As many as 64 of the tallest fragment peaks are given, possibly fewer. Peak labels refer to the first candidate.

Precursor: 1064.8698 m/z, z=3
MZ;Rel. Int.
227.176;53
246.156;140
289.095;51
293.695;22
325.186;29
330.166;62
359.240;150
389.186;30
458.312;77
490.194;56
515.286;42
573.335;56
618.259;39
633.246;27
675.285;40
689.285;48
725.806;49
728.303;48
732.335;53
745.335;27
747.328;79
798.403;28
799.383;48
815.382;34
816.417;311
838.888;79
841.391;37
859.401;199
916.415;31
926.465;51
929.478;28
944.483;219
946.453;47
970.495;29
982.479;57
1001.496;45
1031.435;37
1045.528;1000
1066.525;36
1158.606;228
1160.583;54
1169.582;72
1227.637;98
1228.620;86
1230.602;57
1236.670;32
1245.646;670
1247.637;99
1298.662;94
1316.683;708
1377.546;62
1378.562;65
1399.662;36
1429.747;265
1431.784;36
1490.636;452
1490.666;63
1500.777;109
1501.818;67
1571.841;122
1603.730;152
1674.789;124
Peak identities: 246.156 y2 +AR; 330.166 b3 +TDI; 490.194 b4 +C[Carbamidomethyl]; 618.259 b5 +Q; 675.285 b6 +G; 859.401 b8 +AL; 916.415 b9 +G; 1031.435 b10 +D; 1377.546 b12 +C[Carbamidomethyl]W; 1490.636 b13 +L; 1603.730 b14 +L; 1674.789 b15 +A; 944.483 y8-H2O; 1045.528 y9-H2O; 1158.606 y10-H2O; 1245.646 y11-H2O; 1316.683 y12-H2O; 1501.818 y14-NH3; 1571.841 y15-H2O; 728.303 b7-H2O; 841.391 b8-H2O; 227.176 int. LL; 289.095 int. C[Carbamidomethyl]Q; 1378.562 b12 13C
Leading candidate: TDIC[Carbamidomethyl]QGALGDC[Carbamidomethyl]WLLAAIASLTLNQDVFAR (confidence 90%)
Formula: C139H222N38O44S2
Calculated mass: 3191.5744 Da
Precursor mass error: +4.1 ppm
Matched intensity: 64%
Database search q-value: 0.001
Protein: Calpain 2, (M/II) large subunit, like isoform X1 (capn2l, A0AC58II07)
Taxon: Danio rerio

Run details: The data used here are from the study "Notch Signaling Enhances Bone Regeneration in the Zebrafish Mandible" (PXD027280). This one is from Danio rerio. Sample details: material: regenerating mandible tissue. The protein sample was treated with trypsin for digestion. Recorded on Q Exactive HF. Fragment peaks have been charge-reduced to 1+ wherever their charge could be determined.